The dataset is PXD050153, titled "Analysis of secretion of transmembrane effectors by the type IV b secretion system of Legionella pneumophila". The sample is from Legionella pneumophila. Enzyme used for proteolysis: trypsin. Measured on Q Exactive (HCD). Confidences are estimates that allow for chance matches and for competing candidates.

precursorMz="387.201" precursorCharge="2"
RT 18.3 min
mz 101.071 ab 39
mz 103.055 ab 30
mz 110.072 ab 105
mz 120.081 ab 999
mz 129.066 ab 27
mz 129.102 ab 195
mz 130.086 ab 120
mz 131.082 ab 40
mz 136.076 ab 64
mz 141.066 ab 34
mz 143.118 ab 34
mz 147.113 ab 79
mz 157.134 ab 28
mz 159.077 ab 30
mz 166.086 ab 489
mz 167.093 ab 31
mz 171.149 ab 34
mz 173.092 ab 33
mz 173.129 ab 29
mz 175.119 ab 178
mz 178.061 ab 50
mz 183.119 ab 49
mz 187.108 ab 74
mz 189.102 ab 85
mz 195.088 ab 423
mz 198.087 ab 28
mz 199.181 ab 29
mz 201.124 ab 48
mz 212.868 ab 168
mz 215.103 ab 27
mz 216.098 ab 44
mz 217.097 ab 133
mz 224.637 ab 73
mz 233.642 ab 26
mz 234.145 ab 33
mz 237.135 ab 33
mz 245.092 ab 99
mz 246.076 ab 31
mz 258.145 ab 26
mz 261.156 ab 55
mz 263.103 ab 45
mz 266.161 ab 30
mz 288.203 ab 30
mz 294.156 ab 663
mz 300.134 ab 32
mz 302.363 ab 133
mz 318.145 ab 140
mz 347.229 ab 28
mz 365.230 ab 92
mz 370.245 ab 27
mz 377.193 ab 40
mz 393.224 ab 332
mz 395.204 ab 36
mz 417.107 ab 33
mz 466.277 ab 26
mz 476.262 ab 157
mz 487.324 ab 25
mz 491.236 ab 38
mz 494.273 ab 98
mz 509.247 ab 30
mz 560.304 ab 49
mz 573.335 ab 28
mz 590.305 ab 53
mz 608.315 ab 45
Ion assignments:
- y1, 166.086
- b2, 195.088
- b3, 294.156
- b4, 393.224
- b5, 494.273
- b6, 608.315
- y2-NH3, 263.103
- b5-H2O, 476.262
- b6-H2O, 590.305
- a2, 167.093
- a3, 266.161
- a4, 365.230
- a5, 466.277
- int VT-CO, 173.129
- int TN-H2O, 198.087
- int VT, 201.124
- int TN, 216.098
- int HV, 237.135
- immonium H, 110.072
- immonium F, 120.081
ID: GHVVTNF
P(correct): 95%
Close rivals: n/a
Mods: none; Elemental formula: C35H52N10O10; Theoretical neutral mass: 772.3868 Da; Explained intensity: 59%; Precursor neutral mass: 772.387 Da